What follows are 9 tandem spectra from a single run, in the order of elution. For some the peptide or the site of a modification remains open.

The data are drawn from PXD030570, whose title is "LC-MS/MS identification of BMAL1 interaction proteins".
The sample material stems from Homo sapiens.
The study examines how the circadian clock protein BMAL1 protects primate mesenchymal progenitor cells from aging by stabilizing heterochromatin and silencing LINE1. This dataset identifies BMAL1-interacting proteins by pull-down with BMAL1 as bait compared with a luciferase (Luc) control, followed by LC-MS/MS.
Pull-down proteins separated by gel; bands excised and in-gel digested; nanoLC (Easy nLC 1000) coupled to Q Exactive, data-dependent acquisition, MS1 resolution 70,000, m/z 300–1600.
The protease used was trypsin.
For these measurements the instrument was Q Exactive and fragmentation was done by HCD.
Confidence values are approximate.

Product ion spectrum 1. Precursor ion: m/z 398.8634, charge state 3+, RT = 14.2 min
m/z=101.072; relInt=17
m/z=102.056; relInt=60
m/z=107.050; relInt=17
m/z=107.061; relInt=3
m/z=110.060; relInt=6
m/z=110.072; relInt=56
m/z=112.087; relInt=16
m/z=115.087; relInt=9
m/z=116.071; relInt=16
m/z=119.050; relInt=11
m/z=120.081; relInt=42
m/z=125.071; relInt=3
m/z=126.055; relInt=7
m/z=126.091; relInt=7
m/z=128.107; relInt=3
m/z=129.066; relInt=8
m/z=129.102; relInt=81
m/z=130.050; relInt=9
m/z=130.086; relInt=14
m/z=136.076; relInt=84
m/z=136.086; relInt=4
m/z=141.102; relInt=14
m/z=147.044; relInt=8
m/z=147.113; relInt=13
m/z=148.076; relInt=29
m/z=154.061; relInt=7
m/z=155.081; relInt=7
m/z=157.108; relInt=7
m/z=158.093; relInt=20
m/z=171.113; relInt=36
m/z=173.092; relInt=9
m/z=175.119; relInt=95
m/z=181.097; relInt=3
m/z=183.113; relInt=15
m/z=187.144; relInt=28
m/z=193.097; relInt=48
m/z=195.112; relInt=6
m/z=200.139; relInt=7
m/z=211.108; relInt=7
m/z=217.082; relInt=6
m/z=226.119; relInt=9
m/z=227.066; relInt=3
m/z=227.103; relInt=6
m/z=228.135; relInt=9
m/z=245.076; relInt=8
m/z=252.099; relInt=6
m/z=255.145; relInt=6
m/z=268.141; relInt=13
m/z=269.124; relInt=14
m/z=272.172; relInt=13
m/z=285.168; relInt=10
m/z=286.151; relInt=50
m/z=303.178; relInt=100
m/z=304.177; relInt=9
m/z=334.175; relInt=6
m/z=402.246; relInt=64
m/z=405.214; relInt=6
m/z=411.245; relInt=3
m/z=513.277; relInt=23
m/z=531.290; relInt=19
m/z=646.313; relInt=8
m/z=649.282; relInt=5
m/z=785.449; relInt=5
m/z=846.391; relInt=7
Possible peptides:
1. [Carbamidomethyl]-YKAEDEVQR, uncertain
2. YK[Carbamidomethyl]AEDEVQR, outside chance
The site of the modification is ambiguous.
Annotated peaks (first sequence): 175.119 (y_1), 303.178 (y_2), 402.246 (y_3), 531.290 (y_4), 646.313 (y_5), 846.391 (y_7), 157.108 (y_1-H2O), 158.093 (y_1-NH3), 285.168 (y_2-H2O), 286.151 (y_2-NH3), 513.277 (y_4-H2O), 193.097 (a_1), 200.139 (int. KA), 217.082 (int. ED-CO), 227.066 (int. ED-H2O), 228.135 (int. VQ), 245.076 (int. ED), 101.072 (imm. Q), 102.056 (imm. E), 112.087 (imm. R-NH3), 136.076 (imm. Y)

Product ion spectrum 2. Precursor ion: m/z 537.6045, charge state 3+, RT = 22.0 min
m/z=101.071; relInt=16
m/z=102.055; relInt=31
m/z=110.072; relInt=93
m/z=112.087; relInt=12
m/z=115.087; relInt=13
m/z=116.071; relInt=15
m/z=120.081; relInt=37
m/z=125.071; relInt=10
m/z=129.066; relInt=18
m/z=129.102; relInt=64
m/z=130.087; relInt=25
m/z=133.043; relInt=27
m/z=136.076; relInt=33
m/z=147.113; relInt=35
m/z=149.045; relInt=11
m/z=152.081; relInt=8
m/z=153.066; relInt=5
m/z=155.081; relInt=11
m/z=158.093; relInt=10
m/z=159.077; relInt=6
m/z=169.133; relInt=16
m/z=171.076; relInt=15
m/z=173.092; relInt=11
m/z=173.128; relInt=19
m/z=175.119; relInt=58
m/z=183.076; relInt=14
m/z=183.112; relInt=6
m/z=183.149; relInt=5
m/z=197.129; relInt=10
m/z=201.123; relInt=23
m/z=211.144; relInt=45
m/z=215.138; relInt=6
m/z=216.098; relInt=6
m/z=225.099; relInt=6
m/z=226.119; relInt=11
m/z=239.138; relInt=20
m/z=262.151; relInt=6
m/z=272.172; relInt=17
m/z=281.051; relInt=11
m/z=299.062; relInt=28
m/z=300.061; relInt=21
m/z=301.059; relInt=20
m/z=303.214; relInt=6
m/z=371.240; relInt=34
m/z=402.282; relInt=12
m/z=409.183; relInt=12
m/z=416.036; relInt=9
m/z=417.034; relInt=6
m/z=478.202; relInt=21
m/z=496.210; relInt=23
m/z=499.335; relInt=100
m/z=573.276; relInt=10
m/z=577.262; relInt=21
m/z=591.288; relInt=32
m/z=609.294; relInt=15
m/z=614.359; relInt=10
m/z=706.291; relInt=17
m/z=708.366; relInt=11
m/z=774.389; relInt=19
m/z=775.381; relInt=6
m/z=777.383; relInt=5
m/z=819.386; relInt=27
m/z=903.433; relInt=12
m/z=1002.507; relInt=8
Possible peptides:
1. [Acetyl]-ASAHSIVEC[Carbamidomethyl]DPVRK, probable
PTMs: acetylation on the N-terminus and carbamidomethylation on C9
Mass error: +2.1 ppm
Backbone bonds with an ion: 10 of 13
Protein: Kinesin-like protein KIF11 (KIF11, P52732)
Position in protein: 35-48
Annotated peaks: 147.113 (y_1), 303.214 (y_2), 402.282 (y_3), 499.335 (y_4), 614.359 (y_5), 774.389 (y_6), 903.433 (y_7), 1002.507 (y_8), 409.183 (b_4), 496.210 (b_5), 609.294 (b_6), 708.366 (b_7), 129.102 (y_1-H2O), 130.087 (y_1-NH3), 183.076 (b_2-H2O), 478.202 (b_5-H2O), 591.288 (b_6-H2O), 173.092 (a_2), 102.055 (imm. E), 110.072 (imm. H), 112.087 (imm. R-NH3), 133.043 (imm. C(cam))

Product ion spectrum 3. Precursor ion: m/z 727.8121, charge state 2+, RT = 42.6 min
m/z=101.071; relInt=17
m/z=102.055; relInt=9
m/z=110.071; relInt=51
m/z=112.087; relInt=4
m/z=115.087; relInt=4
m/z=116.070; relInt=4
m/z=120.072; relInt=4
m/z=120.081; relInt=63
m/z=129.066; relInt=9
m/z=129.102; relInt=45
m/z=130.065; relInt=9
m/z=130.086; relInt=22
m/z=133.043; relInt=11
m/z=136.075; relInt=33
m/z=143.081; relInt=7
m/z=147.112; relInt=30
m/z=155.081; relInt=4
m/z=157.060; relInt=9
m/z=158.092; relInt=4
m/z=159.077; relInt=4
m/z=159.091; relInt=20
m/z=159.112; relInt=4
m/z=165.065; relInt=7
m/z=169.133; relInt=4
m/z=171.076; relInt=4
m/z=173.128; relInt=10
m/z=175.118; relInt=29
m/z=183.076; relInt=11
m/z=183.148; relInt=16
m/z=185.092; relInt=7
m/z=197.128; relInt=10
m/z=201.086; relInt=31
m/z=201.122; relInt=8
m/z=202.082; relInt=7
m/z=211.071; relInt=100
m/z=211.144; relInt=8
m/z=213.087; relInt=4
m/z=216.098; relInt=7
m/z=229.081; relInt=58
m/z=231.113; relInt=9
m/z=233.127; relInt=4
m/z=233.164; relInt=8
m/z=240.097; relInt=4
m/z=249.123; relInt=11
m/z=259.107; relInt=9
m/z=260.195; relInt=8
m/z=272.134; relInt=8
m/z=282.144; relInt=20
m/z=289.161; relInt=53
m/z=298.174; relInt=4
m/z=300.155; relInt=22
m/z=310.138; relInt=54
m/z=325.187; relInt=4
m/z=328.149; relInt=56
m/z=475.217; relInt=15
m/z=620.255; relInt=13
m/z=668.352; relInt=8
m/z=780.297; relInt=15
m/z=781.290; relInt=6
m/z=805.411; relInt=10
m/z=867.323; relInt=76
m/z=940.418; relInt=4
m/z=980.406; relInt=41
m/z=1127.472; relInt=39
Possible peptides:
1. [Delta:H(2)C(2)]-DSVFLSC[Carbamidomethyl]SEDNR, probable
PTMs: an acetaldehyde adduct on the N-terminus and carbamidomethylation on C7
Mass error: -3.2 ppm
Backbone bonds with an ion: 8 of 11
Protein: Methylosome protein WDR77 (WDR77, Q9BQA1)
Position in protein: 180-191
Annotated peaks: 175.118 (y_1), 289.161 (y_2), 620.255 (y_5), 780.297 (y_6), 867.323 (y_7), 980.406 (y_8), 1127.472 (y_9), 229.081 (b_2), 328.149 (b_3), 475.217 (b_4), 158.092 (y_1-NH3), 272.134 (y_2-NH3), 211.071 (b_2-H2O), 310.138 (b_3-H2O), 201.086 (a_2), 300.155 (a_3), 173.128 (int. LS-CO), 201.122 (int. LS), 102.055 (imm. E), 112.087 (imm. R-NH3), 120.081 (imm. F), 133.043 (imm. C(cam))

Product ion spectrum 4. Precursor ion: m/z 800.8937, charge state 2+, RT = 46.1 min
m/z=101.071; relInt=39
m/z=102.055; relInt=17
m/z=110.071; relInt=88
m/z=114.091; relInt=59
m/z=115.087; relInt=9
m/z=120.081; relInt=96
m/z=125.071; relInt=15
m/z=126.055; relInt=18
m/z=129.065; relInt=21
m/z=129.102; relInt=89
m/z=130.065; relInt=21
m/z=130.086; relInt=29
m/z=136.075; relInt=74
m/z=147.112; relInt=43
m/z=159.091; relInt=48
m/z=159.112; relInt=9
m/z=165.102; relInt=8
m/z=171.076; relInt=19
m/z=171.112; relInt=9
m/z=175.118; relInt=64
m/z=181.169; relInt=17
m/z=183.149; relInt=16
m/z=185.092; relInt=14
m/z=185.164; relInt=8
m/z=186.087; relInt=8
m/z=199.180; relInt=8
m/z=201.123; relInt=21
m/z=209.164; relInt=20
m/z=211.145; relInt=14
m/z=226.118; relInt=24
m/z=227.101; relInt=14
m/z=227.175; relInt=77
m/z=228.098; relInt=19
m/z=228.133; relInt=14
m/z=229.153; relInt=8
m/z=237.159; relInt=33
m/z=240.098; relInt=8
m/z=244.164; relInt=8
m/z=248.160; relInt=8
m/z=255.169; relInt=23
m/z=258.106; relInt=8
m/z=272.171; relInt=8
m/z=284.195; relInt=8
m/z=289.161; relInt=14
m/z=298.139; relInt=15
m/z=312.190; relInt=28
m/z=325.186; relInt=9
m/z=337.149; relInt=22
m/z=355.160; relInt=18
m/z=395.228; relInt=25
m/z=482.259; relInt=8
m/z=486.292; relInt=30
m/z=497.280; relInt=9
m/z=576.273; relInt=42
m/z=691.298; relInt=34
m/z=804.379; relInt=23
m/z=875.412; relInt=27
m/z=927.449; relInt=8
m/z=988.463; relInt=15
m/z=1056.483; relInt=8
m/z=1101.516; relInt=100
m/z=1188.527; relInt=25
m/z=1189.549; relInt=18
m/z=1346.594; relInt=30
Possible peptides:
1. [Acetyl]-VLGTSPEAIDSAENR, favoured
Annotated peaks: 175.118 (y_1), 289.161 (y_2), 576.273 (y_5), 691.298 (y_6), 804.379 (y_7), 875.412 (y_8), 1101.516 (y_10), 1188.527 (y_11), 1346.594 (y_13), 255.169 (b_2), 312.190 (b_3), 237.159 (b_2-H2O), 395.228 (b_4-H2O), 482.259 (b_5-H2O), 114.091 (a_1), 227.175 (a_2), 284.195 (a_3), 298.139 (int. PEA), 102.055 (imm. E)

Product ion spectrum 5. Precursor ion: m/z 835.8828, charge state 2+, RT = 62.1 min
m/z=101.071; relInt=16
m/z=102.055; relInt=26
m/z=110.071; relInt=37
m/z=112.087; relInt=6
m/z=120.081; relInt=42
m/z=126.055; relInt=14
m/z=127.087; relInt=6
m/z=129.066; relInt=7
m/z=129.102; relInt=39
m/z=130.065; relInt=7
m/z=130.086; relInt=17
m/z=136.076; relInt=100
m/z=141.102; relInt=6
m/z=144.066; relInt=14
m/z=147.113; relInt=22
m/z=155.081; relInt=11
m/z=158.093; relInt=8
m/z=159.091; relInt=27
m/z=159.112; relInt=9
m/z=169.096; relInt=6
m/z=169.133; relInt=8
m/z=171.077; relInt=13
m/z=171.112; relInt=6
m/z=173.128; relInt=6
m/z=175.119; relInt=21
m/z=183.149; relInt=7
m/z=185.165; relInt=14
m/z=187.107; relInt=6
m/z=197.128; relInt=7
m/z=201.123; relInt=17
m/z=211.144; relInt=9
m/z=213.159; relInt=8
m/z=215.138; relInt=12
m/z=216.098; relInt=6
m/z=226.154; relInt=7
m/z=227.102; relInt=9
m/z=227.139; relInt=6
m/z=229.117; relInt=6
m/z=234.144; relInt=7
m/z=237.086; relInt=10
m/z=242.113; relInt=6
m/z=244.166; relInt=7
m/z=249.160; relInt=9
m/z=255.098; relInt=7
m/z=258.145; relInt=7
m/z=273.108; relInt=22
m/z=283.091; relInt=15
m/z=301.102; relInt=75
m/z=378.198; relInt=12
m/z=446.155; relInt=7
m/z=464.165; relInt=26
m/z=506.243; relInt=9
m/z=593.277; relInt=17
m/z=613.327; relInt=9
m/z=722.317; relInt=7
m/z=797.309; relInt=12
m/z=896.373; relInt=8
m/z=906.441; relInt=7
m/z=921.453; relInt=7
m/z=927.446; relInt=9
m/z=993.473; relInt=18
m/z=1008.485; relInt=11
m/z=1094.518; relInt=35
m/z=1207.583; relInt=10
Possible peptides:
1. [Acetyl]-EEYITSALESTEEK, favoured
Annotated peaks: 147.113 (y_1), 506.243 (y_4), 593.277 (y_5), 722.317 (y_6), 906.441 (y_8), 993.473 (y_9), 1094.518 (y_10), 301.102 (b_2), 464.165 (b_3), 129.102 (y_1-H2O), 130.086 (y_1-NH3), 258.145 (y_2-H2O), 283.091 (b_2-H2O), 446.155 (b_3-H2O), 144.066 (a_1), 273.108 (a_2), 197.128 (int. IT-H2O), 215.138 (int. IT), 102.055 (imm. E), 136.076 (imm. Y)

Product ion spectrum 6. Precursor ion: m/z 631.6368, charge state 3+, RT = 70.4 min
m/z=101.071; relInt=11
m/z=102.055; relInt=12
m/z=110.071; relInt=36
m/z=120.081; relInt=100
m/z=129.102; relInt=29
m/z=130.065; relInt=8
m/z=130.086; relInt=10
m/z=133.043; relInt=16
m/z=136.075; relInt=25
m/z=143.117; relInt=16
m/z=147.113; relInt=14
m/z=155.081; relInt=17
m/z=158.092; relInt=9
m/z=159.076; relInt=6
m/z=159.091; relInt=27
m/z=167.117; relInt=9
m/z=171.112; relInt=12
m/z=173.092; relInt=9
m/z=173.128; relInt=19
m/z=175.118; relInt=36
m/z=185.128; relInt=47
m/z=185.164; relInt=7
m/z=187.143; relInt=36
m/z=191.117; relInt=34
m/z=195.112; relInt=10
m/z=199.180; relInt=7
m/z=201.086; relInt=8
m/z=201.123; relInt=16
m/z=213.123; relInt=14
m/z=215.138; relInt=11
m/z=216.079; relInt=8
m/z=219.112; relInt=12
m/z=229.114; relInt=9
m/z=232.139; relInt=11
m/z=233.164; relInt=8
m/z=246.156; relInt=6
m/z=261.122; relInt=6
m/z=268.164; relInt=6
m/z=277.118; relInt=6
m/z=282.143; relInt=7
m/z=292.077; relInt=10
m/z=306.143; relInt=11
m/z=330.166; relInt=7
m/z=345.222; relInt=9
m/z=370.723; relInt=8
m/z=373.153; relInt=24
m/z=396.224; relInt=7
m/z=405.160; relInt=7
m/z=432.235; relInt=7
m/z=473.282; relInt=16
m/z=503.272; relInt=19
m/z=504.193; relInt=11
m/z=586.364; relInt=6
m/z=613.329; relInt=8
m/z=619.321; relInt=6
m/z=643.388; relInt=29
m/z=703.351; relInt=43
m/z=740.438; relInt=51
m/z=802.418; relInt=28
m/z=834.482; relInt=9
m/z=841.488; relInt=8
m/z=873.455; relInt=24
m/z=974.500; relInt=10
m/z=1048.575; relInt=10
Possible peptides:
1. [Acetyl]-AVC[Carbamidomethyl]MLSNTTAVAEAWAR, probable
PTMs: acetylation on the N-terminus and carbamidomethylation on C3
Mass error: -1.8 ppm
Backbone bonds with an ion: 11 of 16
Protein: Tubulin alpha-1C chain (TUBA1C, Q9BQE3)
Position in protein: 374-390
Annotated peaks: 175.118 (y_1), 246.156 (y_2), 432.235 (y_3), 503.272 (y_4), 703.351 (y_6), 802.418 (y_7), 873.455 (y_8), 974.500 (y_9), 213.123 (b_2), 373.153 (b_3), 504.193 (b_4), 158.092 (y_1-NH3), 195.112 (b_2-H2O), 185.128 (a_2), 405.160 (int. C[Carbamidomethyl]ML), 102.055 (imm. E), 133.043 (imm. C(cam)), 159.091 (imm. W)

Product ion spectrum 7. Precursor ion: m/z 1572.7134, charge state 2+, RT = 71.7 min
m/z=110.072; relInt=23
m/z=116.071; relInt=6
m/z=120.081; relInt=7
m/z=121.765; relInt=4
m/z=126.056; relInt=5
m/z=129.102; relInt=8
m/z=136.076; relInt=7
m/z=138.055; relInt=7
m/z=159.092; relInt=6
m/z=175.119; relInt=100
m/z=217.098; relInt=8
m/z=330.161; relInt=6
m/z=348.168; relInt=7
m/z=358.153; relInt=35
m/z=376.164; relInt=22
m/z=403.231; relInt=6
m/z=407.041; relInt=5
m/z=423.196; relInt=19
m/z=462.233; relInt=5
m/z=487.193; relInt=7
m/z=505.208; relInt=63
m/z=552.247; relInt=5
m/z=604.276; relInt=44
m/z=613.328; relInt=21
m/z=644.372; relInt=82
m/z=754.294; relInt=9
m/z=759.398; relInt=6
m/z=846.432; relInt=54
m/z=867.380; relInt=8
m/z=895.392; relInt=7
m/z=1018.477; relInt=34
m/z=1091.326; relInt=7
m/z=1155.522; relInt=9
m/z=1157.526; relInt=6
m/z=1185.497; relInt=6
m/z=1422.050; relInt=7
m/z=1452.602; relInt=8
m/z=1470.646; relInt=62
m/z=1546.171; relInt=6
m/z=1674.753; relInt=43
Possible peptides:
1. [Acetyl]-FWEVISDEHGIDPTGTYHGDSDLQLDR, outside chance
Annotated peaks: 175.119 (y_1), 403.231 (y_3), 644.372 (y_5), 759.398 (y_6), 846.432 (y_7), 1018.477 (y_9), 1155.522 (y_10), 1674.753 (y_15), 895.392 (y_16(2+)), 376.164 (b_2), 505.208 (b_3), 604.276 (b_4), 1470.646 (b_12), 358.153 (b_2-H2O), 487.193 (b_3-H2O), 348.168 (a_2), 423.196 (int. HGID), 110.072 (imm. H), 120.081 (imm. F), 136.076 (imm. Y), 159.092 (imm. W)

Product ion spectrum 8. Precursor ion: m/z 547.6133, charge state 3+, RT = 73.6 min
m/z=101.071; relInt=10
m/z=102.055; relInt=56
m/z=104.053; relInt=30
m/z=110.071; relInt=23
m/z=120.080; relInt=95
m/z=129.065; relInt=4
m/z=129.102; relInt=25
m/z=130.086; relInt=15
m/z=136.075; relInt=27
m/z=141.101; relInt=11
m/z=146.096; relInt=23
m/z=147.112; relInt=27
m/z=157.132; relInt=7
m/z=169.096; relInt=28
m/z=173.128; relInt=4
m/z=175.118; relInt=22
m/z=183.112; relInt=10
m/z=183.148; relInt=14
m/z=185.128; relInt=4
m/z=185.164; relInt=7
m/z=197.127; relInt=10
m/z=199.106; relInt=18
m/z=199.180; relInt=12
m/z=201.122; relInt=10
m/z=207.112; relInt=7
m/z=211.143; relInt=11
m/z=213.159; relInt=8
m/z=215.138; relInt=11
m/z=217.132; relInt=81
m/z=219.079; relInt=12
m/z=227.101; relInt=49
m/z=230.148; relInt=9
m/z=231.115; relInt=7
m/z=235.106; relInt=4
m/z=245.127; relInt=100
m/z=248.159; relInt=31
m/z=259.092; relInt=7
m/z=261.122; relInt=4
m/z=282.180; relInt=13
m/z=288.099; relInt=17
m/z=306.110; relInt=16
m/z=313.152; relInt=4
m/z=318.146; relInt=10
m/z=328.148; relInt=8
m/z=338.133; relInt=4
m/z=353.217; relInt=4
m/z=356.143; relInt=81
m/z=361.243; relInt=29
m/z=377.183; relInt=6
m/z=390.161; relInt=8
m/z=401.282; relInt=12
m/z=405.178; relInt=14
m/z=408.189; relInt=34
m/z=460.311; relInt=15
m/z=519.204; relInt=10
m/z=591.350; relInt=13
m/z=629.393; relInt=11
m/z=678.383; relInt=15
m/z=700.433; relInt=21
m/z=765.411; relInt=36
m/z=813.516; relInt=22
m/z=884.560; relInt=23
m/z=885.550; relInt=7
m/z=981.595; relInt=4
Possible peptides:
1. [Delta:H(2)C(2)]-AFYPEEISSMVLTK, probable
PTMs: an acetaldehyde adduct on the N-terminus
Mass error: +0.8 ppm
Backbone bonds with an ion: 9 of 13
Annotated peaks: 147.112 (y_1), 248.159 (y_2), 361.243 (y_3), 460.311 (y_4), 591.350 (y_5), 678.383 (y_6), 765.411 (y_7), 245.127 (b_2), 408.189 (b_3), 129.102 (y_1-H2O), 130.086 (y_1-NH3), 230.148 (y_2-H2O), 217.132 (a_2), 173.128 (int. IS-CO), 183.112 (int. IS-H2O), 185.164 (int. VL-CO), 197.127 (int. LT-H2O), 199.106 (int. PE-CO), 201.122 (int. IS), 213.159 (int. VL), 215.138 (int. LT), 219.079 (int. SM), 227.101 (int. PE), 231.115 (int. MV), 259.092 (int. EE), 261.122 (int. YP), 288.099 (int. SSM-H2O), 306.110 (int. SSM), 318.146 (int. SMV), 338.133 (int. PEE-H2O), 356.143 (int. PEE), 390.161 (int. YPE), 405.178 (int. SSMV), 519.204 (int. YPEE), 102.055 (imm. E), 104.053 (imm. M), 120.080 (imm. F), 136.075 (imm. Y)

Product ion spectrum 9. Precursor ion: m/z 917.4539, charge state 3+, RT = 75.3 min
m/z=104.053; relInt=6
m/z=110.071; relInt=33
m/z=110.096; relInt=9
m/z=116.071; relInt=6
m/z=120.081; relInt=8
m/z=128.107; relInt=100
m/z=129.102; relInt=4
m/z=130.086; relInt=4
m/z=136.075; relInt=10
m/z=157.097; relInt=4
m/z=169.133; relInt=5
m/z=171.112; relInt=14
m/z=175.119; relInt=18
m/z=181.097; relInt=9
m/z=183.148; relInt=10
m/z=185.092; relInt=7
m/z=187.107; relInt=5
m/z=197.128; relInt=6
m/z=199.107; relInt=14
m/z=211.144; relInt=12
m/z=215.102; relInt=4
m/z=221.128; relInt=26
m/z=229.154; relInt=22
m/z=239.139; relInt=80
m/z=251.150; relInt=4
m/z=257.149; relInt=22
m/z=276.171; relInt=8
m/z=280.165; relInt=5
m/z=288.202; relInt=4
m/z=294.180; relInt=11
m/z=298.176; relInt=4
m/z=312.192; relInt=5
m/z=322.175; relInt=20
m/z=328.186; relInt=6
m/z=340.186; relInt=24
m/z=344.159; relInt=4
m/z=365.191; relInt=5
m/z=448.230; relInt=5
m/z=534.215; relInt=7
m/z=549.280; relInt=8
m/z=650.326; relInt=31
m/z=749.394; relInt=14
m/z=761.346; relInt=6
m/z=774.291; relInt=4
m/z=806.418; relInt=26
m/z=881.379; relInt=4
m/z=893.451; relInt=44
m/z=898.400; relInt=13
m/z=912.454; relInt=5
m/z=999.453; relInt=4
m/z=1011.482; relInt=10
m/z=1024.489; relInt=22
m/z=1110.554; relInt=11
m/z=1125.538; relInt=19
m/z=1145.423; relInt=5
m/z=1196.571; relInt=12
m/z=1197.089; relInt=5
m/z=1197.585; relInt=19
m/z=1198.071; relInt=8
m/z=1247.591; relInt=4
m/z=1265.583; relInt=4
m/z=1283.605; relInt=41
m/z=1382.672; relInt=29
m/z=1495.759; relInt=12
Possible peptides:
1. [Delta:H(2)C(2)]-LTTPTYGDLNH[Oxidation]LVSATMSGVTTC[Carbamidomethyl]LR, outside chance
2. [Delta:H(2)C(2)]-LTTP[Oxidation]TYGDLNHLVSATMSGVTTC[Carbamidomethyl]LR, outside chance
The site of the modification is ambiguous.
Annotated peaks (first sequence): 175.119 (y_1), 288.202 (y_2), 448.230 (y_3), 549.280 (y_4), 650.326 (y_5), 749.394 (y_6), 806.418 (y_7), 893.451 (y_8), 1024.489 (y_9), 1125.538 (y_10), 1196.571 (y_11), 1283.605 (y_12), 1382.672 (y_13), 1495.759 (y_14), 1265.583 (y_12-H2O), 534.215 (int. PTYGD), 104.053 (imm. M), 110.071 (imm. H), 136.075 (imm. Y)